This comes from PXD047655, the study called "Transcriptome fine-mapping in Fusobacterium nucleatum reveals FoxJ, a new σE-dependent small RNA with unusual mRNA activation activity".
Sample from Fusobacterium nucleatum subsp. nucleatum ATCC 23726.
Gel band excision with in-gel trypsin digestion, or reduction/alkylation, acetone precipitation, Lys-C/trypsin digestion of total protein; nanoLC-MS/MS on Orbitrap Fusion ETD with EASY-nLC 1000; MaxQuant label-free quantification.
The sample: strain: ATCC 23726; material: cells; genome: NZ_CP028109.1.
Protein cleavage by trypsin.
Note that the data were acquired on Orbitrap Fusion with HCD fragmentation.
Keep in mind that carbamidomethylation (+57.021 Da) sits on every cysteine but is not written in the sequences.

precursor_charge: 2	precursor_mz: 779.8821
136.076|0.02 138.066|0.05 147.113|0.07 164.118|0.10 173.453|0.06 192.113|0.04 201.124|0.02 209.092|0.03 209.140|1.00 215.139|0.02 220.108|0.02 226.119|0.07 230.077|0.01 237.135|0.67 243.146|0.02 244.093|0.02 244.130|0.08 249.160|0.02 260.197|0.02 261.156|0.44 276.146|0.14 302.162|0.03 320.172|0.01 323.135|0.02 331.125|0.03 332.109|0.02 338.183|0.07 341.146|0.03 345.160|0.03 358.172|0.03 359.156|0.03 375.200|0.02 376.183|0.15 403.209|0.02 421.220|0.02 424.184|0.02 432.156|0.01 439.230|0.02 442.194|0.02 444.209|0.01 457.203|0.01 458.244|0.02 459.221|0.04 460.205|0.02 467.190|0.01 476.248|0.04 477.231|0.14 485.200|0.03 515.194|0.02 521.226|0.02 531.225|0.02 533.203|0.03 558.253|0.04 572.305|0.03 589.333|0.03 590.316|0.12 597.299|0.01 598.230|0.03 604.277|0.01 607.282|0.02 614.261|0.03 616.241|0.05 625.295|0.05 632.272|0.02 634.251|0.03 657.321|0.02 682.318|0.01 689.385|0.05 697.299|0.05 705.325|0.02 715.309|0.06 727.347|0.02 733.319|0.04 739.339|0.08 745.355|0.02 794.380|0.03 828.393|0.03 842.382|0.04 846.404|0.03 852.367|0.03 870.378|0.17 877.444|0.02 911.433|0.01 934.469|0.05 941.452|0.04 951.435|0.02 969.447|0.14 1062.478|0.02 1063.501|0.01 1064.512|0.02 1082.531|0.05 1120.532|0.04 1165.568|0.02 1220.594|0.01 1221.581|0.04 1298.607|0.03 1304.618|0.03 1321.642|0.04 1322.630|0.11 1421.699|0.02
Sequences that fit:
1. HVTTGEGGMVLTN[Deamidated]NK	very high
Theoretical neutral mass: 1557.7457 Da
Explained intensity: 72%
Bond coverage: 14 of 14
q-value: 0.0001
Taxon: Fusobacterium nucleatum
Observed mass: 1557.750 Da
Stretches of unproven order: none
What each peak is: 209.14 -> a2; 237.14 -> b2; 261.16 -> y2; 870.38 -> b9; 376.18 -> y3; 477.23 -> y4; 969.45 -> b10; 590.32 -> y5; 1322.63 -> y13; 739.34 -> b8; 244.13 -> y2-NH3; 338.18 -> b3; 147.11 -> y1; 1082.53 -> b11; 625.30 -> b6; 934.47 -> y9; 689.39 -> y6; 842.38 -> a9; 1120.53 -> y11; 459.22 -> y4-H2O; 1221.58 -> y12; 941.45 -> a10; 331.13 -> int TN[Deamidated]N; 572.31 -> y5-H2O; 852.37 -> b9-H2O; 345.16 -> int GGMV; 1298.61 -> b13; 1304.62 -> y13-H2O; 358.17 -> y3-H2O; 359.16 -> y3-NH3; 439.23 -> b4; 951.44 -> b10-H2O; 215.14 -> int LT; 1421.70 -> y14; 421.22 -> b4-H2O; 460.21 -> y4-NH3; 1064.51 -> b11-H2O; 877.44 -> y8; 243.15 -> y2-H2O; 201.12 -> int VT; 1165.57 -> b12-H2O; 607.28 -> b6-H2O; 244.09 -> int GEG; 230.08 -> int N[Deamidated]N; 597.30 -> a6; 320.17 -> b3-H2O; 444.21 -> int LTN[Deamidated]N; 1063.50 -> y10; 682.32 -> b7